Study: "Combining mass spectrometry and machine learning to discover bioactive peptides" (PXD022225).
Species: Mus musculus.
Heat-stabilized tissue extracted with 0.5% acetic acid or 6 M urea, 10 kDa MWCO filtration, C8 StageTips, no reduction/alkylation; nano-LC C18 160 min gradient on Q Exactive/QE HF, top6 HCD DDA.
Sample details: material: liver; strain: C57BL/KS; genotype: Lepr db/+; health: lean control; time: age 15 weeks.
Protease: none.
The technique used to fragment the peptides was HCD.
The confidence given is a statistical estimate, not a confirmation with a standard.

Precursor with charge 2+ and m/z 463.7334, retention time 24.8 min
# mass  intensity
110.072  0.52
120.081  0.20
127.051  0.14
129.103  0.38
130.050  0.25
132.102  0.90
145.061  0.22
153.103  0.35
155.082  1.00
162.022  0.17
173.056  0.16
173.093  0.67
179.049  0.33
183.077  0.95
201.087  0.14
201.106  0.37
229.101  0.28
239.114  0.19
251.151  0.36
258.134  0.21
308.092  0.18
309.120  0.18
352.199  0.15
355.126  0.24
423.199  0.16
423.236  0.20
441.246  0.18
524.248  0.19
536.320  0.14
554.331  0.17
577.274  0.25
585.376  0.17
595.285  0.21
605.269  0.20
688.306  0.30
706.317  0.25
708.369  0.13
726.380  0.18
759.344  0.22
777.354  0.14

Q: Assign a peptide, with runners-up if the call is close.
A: EAGDLHTAL
How sure: high
Not ruled out: -

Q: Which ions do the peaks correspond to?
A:
  110.072 imm H
  132.102 y1
  145.061 internal GD-CO
  173.056 internal GD
  173.093 a2
  183.077 b2-H2O
  201.087 b2
  239.114 internal HT
  251.151 internal LH
  352.199 internal LHT
  355.126 b4-H2O
  423.199 internal GDLH
  423.236 y4-H2O
  441.246 y4
  536.320 y5-H2O
  554.331 y5
  605.269 b6-H2O
  706.317 b7-H2O
  708.369 y7-H2O
  726.380 y7
  777.354 b8-H2O

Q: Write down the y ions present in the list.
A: y1, y4, y5 and y7.